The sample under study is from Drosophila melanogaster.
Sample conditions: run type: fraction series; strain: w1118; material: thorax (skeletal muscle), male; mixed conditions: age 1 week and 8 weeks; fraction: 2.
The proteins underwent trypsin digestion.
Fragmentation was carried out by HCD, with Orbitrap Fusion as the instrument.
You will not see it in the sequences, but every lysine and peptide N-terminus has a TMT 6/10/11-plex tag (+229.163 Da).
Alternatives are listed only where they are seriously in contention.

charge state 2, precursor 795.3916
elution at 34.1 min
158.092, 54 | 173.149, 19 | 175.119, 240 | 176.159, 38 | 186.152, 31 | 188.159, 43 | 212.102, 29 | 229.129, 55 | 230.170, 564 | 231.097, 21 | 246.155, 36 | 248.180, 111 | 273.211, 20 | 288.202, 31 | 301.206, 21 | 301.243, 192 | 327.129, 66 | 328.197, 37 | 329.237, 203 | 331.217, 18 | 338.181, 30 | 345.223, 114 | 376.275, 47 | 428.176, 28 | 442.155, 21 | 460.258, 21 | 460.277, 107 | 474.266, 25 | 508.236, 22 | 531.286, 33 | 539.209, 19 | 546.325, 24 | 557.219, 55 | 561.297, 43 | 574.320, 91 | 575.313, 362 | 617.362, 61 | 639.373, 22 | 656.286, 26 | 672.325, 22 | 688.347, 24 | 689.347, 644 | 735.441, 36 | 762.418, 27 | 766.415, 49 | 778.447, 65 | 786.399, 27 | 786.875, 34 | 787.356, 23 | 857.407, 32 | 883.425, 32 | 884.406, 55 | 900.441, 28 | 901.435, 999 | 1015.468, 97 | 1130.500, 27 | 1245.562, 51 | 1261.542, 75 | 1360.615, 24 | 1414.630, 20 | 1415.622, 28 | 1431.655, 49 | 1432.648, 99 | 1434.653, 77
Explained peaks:
y8: 901.435
b4: 689.347
cleaved tag: 230.170
y5: 575.313
y1: 175.119
b1: 329.237
a1: 301.243
y3: 345.223
b2: 460.277
b7: 1015.468
b3: 574.320
y11: 1261.542
int(NDP): 327.129
y2-NH3: 229.129
int(PNDTE): 557.219
y8-NH3: 884.406
y1-NH3: 158.092
b9: 1245.562
y3-NH3: 328.197
y2: 246.155
parent-NH3 2+: 786.875
int(PN): 212.102
b6: 900.441
int(PNDT): 428.176
b5: 786.399
y10: 1130.500
int(PNDTEV): 656.286
y4: 474.266
a3: 546.325
y7-NH3: 787.356
b4-NH3: 672.325
int(TE): 231.097
int(DPND): 442.155
Best match: VMNDPNDTEVAR
How sure: almost certain
Mods: only the fixed ones
Monoisotopic mass: 1588.7718 Da
Explained intensity: 79%
Neutral mass: 1588.769 Da
Order taken from the database: none